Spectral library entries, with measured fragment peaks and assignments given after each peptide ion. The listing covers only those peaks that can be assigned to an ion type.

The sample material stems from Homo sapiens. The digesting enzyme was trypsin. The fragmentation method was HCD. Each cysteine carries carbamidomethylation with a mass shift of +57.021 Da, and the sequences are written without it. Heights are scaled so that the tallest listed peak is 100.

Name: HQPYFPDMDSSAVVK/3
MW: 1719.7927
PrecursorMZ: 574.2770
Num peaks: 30
110.073 42 imm. H
120.082 100 imm. F
129.104 33 y1-18
130.087 13 y1-17
136.077 30 imm. Y
147.114 23 y1
173.130 8 y3^2
185.094 14 internal-PD-28
213.089 52 internal-PD
246.183 18 y2
249.101 25 b2-17
261.126 8 internal-PY
266.127 99 b2
345.252 9 y3
408.194 9 internal-PYF
459.159 18 internal-PDMD
486.294 8 y5-17
498.251 10 a4
524.757 36 y10^2
526.246 62 b4
590.355 35 y6
645.322 9 a5
656.292 10 b5-17
673.315 60 b5
687.379 16 y7-18
705.384 52 y7
836.429 39 y8
885.395 26 b7
951.452 39 y9
1048.507 24 y10
How sure: almost certain

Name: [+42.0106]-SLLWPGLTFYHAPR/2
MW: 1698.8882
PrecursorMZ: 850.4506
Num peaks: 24
155.081 3 internal-PG
159.092 10 imm. W
225.123 31 b2-18
243.133 33 b2
272.172 7 y2
300.170 2 internal-LW
328.222 13 a3
343.208 5 y3
356.217 46 b3
480.265 6 y4
542.296 12 b4
579.805 25 y10^2
643.329 5 y5
664.332 4 y11-17^2
664.833 6 y11-17^2+i
672.840 6 y11^2
673.345 6 y11^2+i
790.401 4 y6
891.446 8 y7
1004.529 2 y8
1061.548 8 y9
1141.586 3 y10-17
1158.603 100 y10
1344.679 10 y11
How sure: almost certain